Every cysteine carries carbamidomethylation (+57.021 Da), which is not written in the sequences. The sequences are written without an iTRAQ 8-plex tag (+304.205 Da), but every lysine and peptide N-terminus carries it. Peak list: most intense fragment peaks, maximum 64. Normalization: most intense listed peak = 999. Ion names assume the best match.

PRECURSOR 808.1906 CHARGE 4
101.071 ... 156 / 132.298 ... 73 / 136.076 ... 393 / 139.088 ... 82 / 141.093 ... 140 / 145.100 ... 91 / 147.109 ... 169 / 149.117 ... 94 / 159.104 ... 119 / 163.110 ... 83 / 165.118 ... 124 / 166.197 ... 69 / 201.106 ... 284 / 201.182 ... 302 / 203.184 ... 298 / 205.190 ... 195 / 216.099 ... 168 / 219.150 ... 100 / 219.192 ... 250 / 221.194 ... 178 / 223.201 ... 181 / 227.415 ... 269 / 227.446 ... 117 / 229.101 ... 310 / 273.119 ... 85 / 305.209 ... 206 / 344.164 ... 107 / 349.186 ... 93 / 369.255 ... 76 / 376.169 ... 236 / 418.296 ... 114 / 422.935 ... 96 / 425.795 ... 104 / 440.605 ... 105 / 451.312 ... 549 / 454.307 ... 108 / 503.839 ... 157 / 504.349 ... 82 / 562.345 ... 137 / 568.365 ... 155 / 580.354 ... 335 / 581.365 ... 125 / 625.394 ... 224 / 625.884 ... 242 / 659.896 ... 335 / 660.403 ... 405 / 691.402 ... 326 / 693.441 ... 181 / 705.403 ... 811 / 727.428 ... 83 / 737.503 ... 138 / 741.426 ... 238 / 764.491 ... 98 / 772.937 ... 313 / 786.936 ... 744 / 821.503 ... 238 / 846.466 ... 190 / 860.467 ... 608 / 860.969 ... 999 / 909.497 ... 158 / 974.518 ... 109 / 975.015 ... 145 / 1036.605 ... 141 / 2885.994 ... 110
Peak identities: b9++ 13C 860.969; b7++ 705.403; b8++ 786.936; b9++ 860.467; y1+ 451.312; Imm-Y 136.076; y2+ 580.354; y5+ 821.503; internal FPM 376.169; b6++ 625.394; tag ion 305.209; y3+ 693.441; b4++ 503.839; Imm-Q 101.071; b5++ 568.365; b11++ 13C 975.015; y7+ 1036.605; b1+ 737.503; y2-H2O+ 562.345; b11++ 974.518; b3++ 454.307; b2++ 425.795; y4+ 764.491; internal SQG 273.119; b1++ 369.255
First choice: KLGVENCYFPMFVSQGALEK (confidence 99%)
Formula: C126[13C]21H233N34[15N]3O39S2
Calculated monoisotopic mass: 3228.7443 Da
Mass error: -3.4 ppm
Explained intensity: 51%
Bonds covered: 16 of 19
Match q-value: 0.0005
Observed mass: 3228.733 Da

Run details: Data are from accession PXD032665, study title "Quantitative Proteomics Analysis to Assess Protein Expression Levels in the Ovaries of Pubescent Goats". Taxonomy: Capra hircus. Peptides were produced with trypsin as the protease. MS/MS acquired on Q Exactive HF.